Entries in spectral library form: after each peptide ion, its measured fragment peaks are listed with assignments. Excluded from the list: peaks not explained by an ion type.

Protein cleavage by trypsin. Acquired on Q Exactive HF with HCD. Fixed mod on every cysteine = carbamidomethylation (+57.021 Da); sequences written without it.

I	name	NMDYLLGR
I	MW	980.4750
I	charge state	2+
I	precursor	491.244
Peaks
867.443|121 y7
736.399|999 y6
719.376|70 y6-NH3
621.373|784 y5
458.310|332 y4
392.184|115 int DYL
361.117|115 b3
345.225|441 y3
344.089|47 b3-NH3
328.199|133 y3-NH3
246.091|241 b2
232.141|243 y2
229.064|172 b2-NH3
218.096|423 a2
215.113|105 y2-NH3
175.119|481 y1
158.093|151 y1-NH3
136.076|966 immonium Y
Confidence in the match: firm

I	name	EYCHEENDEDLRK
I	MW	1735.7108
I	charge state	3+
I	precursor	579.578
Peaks
1147.516|130 y9
1130.511|51 y9-NH3
1129.509|42 y9-H2O
1077.368|38 b8
1059.352|128 b8-H2O
1018.490|118 y8
1001.458|51 y8-NH3
945.302|95 b7-NH3
944.320|119 b7-H2O
889.440|146 y7
872.411|80 y7-NH3
848.294|42 b6
830.276|274 b6-H2O
775.396|303 y6
758.372|45 y6-NH3
757.386|90 y6-H2O
719.243|76 b5
701.234|416 b5-H2O
660.367|374 y5
642.356|264 y5-H2O
590.195|72 b4
572.192|273 b4-H2O
556.181|68 int CHEE
531.325|733 y4
513.318|81 y4-H2O
435.134|167 b3-H2O
427.140|144 int CHE
416.299|999 y3
399.274|55 y3-NH3
396.151|63 int HEE
385.218|42 int DLR
378.142|53 int HEE-H2O
303.214|149 y2
298.097|487 int CH
293.114|56 b2
286.188|53 y2-NH3
275.103|196 b2-H2O
270.194|62 int LR
270.101|64 int CH-CO
267.109|165 int HE
265.118|796 a2
249.099|38 int HE-H2O
245.076|70 int DE
239.114|47 int HE-CO
230.077|63 int ND
217.083|79 int DE-CO
147.113|222 y1
136.076|822 immonium Y
133.043|686 immonium C(cam)
130.086|211 y1-NH3
129.102|325 y1-H2O
Confidence in the match: firm

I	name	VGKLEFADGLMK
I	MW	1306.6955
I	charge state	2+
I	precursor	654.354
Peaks
1023.515|95 y9
910.435|113 y8
781.388|97 y7
634.323|53 y6
448.262|65 y4
398.277|71 b4
329.185|40 b6-NH3++
286.141|44 int DGL
278.152|77 y2
157.096|72 b2
147.113|364 y1
130.086|189 y1-NH3
129.102|999 a2
120.081|580 immonium F
Confidence in the match: firm

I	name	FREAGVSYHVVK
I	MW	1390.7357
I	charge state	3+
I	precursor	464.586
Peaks
910.442|196 b8
882.448|95 a8
747.378|106 b7
732.404|166 y6
719.387|45 a7
660.347|134 b6
645.367|110 y5
632.356|151 a6
561.278|591 b5
533.284|93 a5
524.255|49 b9++
504.257|50 b4
487.230|162 b4-NH3
482.309|123 y4
433.221|43 b3
400.198|74 int YHV
388.162|203 int SYH
370.151|41 int SYH-H2O
345.250|76 y3
336.204|42 int HVV
287.150|57 b2-NH3
246.181|70 y2
241.658|34 y4++
173.129|56 y3++
147.113|437 y1
136.076|999 immonium Y
130.086|342 y1-NH3
129.102|568 y1-H2O
120.081|232 immonium F
Confidence in the match: firm